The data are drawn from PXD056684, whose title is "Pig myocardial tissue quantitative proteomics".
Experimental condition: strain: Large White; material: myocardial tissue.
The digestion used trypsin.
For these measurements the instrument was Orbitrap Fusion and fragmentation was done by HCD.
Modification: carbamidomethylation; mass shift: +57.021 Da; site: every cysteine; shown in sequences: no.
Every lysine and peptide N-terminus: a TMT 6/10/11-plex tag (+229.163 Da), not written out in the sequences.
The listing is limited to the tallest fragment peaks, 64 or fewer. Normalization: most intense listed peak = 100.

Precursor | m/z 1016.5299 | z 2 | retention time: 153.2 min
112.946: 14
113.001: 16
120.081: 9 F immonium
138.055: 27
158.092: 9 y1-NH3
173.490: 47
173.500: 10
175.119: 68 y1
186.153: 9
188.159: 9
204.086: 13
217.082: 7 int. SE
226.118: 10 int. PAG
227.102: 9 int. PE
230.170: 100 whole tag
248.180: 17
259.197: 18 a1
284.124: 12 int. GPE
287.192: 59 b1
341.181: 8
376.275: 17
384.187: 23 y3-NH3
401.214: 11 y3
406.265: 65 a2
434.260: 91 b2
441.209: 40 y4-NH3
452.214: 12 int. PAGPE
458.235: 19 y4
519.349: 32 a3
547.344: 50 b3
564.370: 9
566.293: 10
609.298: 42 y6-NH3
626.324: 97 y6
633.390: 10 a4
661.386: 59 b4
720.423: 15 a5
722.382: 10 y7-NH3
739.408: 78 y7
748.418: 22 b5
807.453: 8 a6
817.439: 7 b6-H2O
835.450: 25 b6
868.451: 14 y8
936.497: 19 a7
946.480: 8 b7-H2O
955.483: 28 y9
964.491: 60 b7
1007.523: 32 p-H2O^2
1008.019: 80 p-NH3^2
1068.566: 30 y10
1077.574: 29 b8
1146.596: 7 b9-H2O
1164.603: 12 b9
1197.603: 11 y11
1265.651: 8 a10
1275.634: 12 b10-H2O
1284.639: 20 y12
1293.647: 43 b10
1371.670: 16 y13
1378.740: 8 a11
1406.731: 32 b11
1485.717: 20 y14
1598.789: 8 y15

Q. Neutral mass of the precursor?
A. Computed: 2031.045 Da. Method: (m/z − 1.00728) × 2.

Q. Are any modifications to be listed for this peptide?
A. Negative.

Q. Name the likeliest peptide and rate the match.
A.
1) GFLNSSELSELPAGPER (0.99)